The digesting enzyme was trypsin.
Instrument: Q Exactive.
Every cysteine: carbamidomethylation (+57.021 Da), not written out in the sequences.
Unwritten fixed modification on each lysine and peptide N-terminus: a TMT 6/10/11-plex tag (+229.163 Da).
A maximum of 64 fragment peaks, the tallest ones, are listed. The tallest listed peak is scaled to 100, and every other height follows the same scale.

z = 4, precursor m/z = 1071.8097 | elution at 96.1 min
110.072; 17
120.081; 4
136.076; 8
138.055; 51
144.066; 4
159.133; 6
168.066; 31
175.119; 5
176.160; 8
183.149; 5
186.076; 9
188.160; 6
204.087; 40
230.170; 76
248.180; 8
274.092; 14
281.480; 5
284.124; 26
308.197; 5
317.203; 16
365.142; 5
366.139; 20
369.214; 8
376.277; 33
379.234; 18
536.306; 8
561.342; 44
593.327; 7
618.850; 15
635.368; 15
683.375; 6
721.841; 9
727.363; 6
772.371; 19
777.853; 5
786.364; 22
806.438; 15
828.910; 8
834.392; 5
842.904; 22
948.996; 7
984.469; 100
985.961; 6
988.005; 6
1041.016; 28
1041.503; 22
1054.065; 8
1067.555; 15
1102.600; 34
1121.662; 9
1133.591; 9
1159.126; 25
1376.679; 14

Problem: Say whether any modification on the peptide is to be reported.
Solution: No.

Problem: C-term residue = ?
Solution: Lysine, i.e. K.

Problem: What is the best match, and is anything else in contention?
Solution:
1. SHCISEVERDELPADLPPLAVDFVEDKEVCK	high, 99%

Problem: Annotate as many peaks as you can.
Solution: 110.07 (imm. H) | 120.08 (imm. F) | 230.17 (cleaved tag) | 284.12 (internal PAD) | 308.20 (internal LPP) | 317.20 (b1) | 376.28 (y1) | 379.23 (internal PPLA) | 536.31 (y2) | 561.34 (y5^2) | 593.33 (internal PPLAVD) | 618.85 (y6^2) | 635.37 (y3) | 683.38 (y7^2) | 721.84 (b10^2) | 727.36 (b4) | 777.85 (b11-17^2) | 786.36 (b11^2) | 806.44 (y9^2) | 834.39 (b12-17^2) | 842.90 (b12^2) | 949.00 (y12^2) | 984.47 (b15^2) | 1041.02 (b16^2) | 1054.07 (y14^2) | 1067.56 (precursor-17^4) | 1102.60 (y15^2) | 1121.66 (y5) | 1159.13 (y16^2)